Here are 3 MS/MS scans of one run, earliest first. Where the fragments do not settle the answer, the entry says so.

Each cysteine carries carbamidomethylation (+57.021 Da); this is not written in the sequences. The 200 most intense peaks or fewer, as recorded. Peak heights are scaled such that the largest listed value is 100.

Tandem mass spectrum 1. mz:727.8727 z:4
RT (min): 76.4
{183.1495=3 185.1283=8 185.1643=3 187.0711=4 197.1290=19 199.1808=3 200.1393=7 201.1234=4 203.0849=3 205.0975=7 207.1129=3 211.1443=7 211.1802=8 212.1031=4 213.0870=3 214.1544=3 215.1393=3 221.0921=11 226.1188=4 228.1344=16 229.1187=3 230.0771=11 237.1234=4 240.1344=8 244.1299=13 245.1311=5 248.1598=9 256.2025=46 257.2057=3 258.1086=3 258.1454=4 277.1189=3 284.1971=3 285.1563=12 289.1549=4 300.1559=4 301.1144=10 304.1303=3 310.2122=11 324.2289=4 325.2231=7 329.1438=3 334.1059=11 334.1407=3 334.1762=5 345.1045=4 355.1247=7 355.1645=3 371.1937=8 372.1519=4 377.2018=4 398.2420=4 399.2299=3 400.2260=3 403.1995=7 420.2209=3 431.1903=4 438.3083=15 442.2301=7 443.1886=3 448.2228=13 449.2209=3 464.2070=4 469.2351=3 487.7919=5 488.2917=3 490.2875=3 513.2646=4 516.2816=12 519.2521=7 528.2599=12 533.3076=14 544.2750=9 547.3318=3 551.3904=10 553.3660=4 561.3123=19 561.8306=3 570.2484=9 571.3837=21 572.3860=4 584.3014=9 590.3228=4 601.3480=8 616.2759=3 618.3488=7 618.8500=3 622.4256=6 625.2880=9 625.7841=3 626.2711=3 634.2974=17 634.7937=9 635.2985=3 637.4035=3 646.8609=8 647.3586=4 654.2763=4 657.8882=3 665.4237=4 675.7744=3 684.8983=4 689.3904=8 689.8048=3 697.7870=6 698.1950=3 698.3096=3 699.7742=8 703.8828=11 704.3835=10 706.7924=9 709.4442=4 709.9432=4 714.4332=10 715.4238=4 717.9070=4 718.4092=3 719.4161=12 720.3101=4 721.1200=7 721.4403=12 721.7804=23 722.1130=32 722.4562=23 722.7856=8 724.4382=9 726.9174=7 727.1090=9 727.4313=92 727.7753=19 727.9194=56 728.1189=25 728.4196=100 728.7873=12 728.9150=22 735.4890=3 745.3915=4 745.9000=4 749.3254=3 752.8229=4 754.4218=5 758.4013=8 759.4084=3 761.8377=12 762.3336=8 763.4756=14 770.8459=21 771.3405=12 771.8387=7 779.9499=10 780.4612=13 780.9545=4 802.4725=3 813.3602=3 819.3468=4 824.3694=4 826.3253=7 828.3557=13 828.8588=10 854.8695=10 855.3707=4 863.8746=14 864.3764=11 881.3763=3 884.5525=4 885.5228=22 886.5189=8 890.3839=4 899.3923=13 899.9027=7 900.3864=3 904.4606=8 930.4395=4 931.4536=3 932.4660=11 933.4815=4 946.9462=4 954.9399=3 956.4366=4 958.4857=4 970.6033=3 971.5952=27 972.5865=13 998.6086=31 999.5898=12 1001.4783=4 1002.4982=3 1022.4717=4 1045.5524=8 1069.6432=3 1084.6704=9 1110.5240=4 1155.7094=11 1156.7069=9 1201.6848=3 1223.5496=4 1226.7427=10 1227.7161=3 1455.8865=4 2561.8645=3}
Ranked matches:
1) YGLNIKPVILAADGSEPDLSQQALTEK with a calcium ion in place of two protons (+37.947 Da) (unlocalised) | 90%
Precursor neutral mass: 2907.462 Da
Fragment annotation: [(377.2018, "y3"), (490.2875, "y4"), (904.4606, "y8"), (634.2974, "y11++"), (770.8459, "y14++"), (828.3557, "y15++"), (863.8746, "y16++"), (899.3923, "y17++"), (1110.5240, "y21++"), (221.0921, "b2"), (334.1762, "b3"), (448.2228, "b4"), (561.3123, "b5"), (689.3904, "b6"), (885.5228, "b8"), (998.6086, "b9"), (684.8983, "b13++"), (258.1454, "y2-H2O"), (400.2260, "y7-H2O++"), (625.2880, "y11-H2O++"), (689.8048, "y12-H2O++"), (761.8377, "y14-H2O++"), (819.3468, "y15-H2O++"), (854.8695, "y16-H2O++"), (890.3839, "y17-H2O++"), (946.9462, "y18-H2O++"), (203.0849, "b2-H2O"), (431.1903, "b4-NH3"), (544.2750, "b5-NH3"), (547.3318, "b10-H2O++"), (420.2209, "a4"), (533.3076, "a5"), (970.6033, "a9"), (258.1086, "internal AAD"), (285.1563, "internal GLN"), (310.2122, "internal PVI"), (325.2231, "internal KPV"), (371.1937, "internal LAAD"), (398.2420, "internal GLNI"), (438.3083, "internal IKPV"), (625.7841, "y11-H2O++ iso1"), (634.7937, "y11++ iso1"), (635.2985, "y11++ iso2"), (762.3336, "y14-H2O++ iso1"), (771.3405, "y14++ iso1"), (771.8387, "y14++ iso2"), (828.8588, "y15++ iso1"), (855.3707, "y16-H2O++ iso1"), (864.3764, "y16++ iso1"), (886.5189, "b8 iso1")]

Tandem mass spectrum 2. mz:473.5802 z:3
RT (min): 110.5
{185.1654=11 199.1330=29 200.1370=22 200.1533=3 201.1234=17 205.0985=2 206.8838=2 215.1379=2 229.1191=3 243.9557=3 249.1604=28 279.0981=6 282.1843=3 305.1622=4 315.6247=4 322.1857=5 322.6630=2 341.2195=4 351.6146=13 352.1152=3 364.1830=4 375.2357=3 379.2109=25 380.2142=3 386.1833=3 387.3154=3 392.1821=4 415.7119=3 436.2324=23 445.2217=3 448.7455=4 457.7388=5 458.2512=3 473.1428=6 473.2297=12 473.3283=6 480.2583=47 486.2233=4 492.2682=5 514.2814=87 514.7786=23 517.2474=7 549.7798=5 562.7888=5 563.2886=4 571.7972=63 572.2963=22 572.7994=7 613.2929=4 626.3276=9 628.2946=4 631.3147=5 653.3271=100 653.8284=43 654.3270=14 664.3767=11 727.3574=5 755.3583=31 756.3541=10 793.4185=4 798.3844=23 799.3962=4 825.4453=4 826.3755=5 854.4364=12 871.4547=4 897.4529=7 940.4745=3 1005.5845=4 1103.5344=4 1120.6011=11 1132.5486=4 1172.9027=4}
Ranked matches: not identified
Precursor neutral mass: 1417.719 Da

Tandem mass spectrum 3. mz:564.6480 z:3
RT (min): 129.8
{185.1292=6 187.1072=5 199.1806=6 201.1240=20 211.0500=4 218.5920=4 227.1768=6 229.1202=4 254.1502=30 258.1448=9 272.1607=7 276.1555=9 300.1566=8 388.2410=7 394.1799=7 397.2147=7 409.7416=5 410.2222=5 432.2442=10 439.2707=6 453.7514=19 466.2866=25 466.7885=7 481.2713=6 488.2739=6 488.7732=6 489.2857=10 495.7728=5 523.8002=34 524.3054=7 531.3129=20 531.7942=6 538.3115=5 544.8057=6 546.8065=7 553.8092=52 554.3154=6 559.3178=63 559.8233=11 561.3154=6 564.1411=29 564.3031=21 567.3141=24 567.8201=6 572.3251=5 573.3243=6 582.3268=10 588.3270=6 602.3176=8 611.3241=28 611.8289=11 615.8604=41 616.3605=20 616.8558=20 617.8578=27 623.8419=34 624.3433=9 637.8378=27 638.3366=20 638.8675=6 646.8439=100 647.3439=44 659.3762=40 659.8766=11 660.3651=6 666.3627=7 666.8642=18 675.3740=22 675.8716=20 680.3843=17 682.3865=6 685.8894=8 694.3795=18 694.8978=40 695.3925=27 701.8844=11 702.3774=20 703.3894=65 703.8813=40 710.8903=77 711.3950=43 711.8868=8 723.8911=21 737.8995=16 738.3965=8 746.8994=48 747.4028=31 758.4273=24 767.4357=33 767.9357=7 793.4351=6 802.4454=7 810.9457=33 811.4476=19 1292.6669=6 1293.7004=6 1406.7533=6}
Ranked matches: no reliable match
Precursor neutral mass: 1690.922 Da

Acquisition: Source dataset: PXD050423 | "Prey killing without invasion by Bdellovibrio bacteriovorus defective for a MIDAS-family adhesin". Digestion: trypsin. Fragmentation was carried out by HCD, with Q Exactive as the instrument.